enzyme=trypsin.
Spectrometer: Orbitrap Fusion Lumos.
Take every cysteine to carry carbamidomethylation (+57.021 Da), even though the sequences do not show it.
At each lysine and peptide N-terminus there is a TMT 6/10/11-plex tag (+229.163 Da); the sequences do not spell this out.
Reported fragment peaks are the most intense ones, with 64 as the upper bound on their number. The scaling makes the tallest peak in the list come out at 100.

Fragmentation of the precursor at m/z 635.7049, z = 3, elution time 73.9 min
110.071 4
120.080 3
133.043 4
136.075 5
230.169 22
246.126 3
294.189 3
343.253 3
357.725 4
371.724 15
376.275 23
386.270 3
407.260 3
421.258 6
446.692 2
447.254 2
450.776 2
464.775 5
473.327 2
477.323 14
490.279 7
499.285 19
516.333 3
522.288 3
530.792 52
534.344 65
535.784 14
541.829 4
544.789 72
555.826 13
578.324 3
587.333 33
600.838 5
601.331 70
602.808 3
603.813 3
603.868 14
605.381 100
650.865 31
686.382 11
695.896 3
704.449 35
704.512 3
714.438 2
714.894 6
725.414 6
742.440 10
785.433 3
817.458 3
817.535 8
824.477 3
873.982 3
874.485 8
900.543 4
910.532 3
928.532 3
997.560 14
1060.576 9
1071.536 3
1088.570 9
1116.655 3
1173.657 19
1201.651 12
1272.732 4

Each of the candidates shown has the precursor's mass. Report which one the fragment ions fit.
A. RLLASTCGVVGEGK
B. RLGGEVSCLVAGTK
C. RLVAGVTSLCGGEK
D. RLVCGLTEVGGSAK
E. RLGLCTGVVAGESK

Pick B, RLGGEVSCLVAGTK. Counting the matched b and y ions gives 2 for A, 19 for B, 2 for C, 5 for D and 2 for E.

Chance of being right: 0.99
Annotated peaks: Imm-C(cam) = 133.043 | tag ion = 230.169 | y4-H2O^2 = 294.189 | b5^2 = 371.724 | y1 = 376.275 | b1 = 386.270 | b6^2 = 421.258 | b7^2 = 464.775 | y2 = 477.323 | y3-H2O = 516.333 | y3 = 534.344 | b8-H2O^2 = 535.784 | b8^2 = 544.789 | b9^2 = 601.331 | y4 = 605.381 | b10^2 = 650.865 | b11^2 = 686.382 | y5 = 704.449 | b12^2 = 714.894 | b5-NH3 = 725.414 | b5 = 742.440 | y6 = 817.535 | b6-NH3 = 824.477 | a7 = 900.543 | b7-H2O = 910.532 | b7 = 928.532 | a8 = 1060.576 | b8-NH3 = 1071.536 | b8 = 1088.570 | a9 = 1173.657 | b9 = 1201.651